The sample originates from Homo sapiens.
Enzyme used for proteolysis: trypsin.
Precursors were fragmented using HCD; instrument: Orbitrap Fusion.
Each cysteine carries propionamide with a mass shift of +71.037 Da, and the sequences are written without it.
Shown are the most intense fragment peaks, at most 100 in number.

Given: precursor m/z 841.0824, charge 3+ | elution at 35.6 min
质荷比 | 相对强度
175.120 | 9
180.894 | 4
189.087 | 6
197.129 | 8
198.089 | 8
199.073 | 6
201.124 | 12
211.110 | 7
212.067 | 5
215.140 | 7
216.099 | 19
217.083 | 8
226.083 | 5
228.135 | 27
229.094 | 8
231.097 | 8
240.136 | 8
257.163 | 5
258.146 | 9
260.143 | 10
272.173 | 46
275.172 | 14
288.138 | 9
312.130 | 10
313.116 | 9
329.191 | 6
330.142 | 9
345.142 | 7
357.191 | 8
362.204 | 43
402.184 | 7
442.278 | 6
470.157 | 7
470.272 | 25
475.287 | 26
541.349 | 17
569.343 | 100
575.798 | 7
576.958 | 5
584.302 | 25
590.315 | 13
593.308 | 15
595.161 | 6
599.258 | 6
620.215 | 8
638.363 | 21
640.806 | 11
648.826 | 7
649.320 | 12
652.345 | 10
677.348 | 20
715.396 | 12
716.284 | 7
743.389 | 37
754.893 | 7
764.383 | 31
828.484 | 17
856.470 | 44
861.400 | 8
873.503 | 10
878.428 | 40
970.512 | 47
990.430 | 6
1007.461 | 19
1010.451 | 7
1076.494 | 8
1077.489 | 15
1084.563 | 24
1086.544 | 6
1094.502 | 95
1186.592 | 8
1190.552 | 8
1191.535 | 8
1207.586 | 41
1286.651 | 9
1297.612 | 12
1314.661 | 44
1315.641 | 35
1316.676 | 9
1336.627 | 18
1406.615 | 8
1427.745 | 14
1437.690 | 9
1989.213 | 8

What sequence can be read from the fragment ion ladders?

The precursor at m/z 841.0824, charge 3+, has a neutral mass of 2520.225 Da.

Beginning at water plus a proton (19.018), read the y ions from the C-terminus:
y2 275.172: +256.154 = a gap (could be K + Q, in either order)
y3 362.204: +87.032 = S
y4 475.287: +113.083 = L/I
y5 590.315: +115.028 = D
y6 677.348: +87.033 = S
y7 764.383: +87.035 = S
y8 878.428: +114.045 = N
y9 1007.461: +129.033 = E
y10 1094.502: +87.041 = S
y11 1207.586: +113.084 = L/I
y12 1336.627: +129.041 = E
y13 1437.690: +101.063 = T
Delta (MH+ - last y): 1083.54 = a stretch that the mass alone does not identify

b ions read from the N-terminal end; the starting point is a proton (1.007):
b? 357.191: +356.184 = a stretch that the mass alone does not identify
b? 470.272: +113.081 = L/I
b? 569.343: +99.071 = V
b? 743.389: +174.046 = C(+71.04)
b? 856.470: +113.081 = L/I
b? 970.512: +114.042 = N
b? 1084.563: +114.051 = N
b? 1314.661: +230.098 = a gap (could be E + T, or M + V, in either order)
b? 1427.745: +113.084 = L/I

From these steps alone: <gap 356.184>LVCLNNTELSENSSDLS<gap 256.154>. Any L could be I.

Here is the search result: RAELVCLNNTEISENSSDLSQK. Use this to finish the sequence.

The gap of 356.184 is RAE, calculated 356.181.
The gap of 256.154 is QK, calculated 256.154.
The peptide's calculated mass is 2520.213 Da.

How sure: confident
Interpreted peaks: [(189.09, "internal SE-CO"), (198.09, "internal NT-H2O"), (199.07, "internal SE-H2O"), (201.12, "internal IS"), (216.10, "internal NT"), (217.08, "internal SE"), (228.14, "internal LN"), (229.09, "internal NN"), (231.10, "internal TE"), (257.16, "y2-H2O"), (258.15, "y2-NH3"), (260.14, "internal CL-CO"), (275.17, "y2"), (288.14, "internal CL"), (312.13, "internal NNT-H2O"), (329.19, "a3"), (330.14, "internal NNT"), (345.14, "internal NTE"), (357.19, "b3"), (362.20, "y3"), (402.18, "internal CLN"), (442.28, "a4"), (470.27, "b4"), (475.29, "y4"), (541.35, "a5"), (569.34, "b5"), (584.30, "b10-H2O^2+"), (590.32, "y5"), (593.31, "b10^2+"), (648.83, "b11-H2O^2+"), (649.32, "b11-NH3^2+"), (677.35, "y6"), (715.40, "a6"), (743.39, "b6"), (764.38, "y7"), (828.48, "a7"), (856.47, "b7"), (861.40, "y8-NH3"), (878.43, "y8"), (970.51, "b8"), (990.43, "y9-NH3"), (1007.46, "y9"), (1076.49, "y10-H2O"), (1077.49, "y10-NH3"), (1084.56, "b9"), (1094.50, "y10"), (1190.55, "y11-NH3"), (1207.59, "y11"), (1286.65, "a11"), (1297.61, "b11-NH3"), (1314.66, "b11"), (1336.63, "y12"), (1427.75, "b12"), (1437.69, "y13")]